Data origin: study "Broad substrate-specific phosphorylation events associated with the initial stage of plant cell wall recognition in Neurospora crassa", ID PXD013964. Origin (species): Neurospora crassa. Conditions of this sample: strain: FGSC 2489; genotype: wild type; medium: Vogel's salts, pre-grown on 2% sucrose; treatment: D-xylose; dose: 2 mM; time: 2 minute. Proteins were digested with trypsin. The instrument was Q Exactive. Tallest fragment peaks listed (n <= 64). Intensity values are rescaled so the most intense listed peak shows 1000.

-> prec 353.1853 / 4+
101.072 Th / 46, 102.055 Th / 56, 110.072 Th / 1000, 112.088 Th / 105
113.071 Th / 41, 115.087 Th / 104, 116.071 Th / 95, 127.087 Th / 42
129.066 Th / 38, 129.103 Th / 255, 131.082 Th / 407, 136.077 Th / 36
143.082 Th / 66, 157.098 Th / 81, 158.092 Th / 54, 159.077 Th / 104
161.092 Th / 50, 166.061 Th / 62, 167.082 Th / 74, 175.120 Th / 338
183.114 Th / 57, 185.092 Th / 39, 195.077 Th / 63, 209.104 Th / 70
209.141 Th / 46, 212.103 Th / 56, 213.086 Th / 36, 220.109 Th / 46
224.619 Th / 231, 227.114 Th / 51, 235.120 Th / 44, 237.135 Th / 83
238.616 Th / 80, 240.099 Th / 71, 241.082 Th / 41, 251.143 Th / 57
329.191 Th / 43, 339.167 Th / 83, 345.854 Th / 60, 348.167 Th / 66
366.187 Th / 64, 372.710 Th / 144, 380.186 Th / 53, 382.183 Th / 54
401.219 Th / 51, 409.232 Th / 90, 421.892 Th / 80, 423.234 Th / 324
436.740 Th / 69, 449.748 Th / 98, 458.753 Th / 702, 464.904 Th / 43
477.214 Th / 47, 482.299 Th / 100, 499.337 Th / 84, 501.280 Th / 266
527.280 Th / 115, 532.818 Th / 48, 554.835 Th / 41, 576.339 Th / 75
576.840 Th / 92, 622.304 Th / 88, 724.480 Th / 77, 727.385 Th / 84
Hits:
1) QEVHATSRPQTR, probability 99%
PTMs: none
Monoisotopic mass: 1408.7171 Da
Precursor mass error: -3.6 ppm
Bonds covered: 7 of 11
Protein's organism: Neurospora crassa
Observed mass: 1408.712 Da
Order taken from the database: Q1-V3, P9-T11
Ion assignments:
101.072: a1
102.055: immonium E
110.072: immonium H
112.088: immonium R-NH3
158.092: y1-NH3
175.120: y1
209.104: internal HA
209.141: internal VH-CO
237.135: internal VH
238.616: b4-H2O^2
240.099: b2-H2O
241.082: b2-NH3
251.143: y4^2
329.191: y5^2
339.167: b3-H2O
372.710: y6^2
423.234: y7^2
449.748: y8-H2O^2
458.753: y8^2
477.214: b4-NH3
501.280: y4
527.280: y9^2
727.385: y6-NH3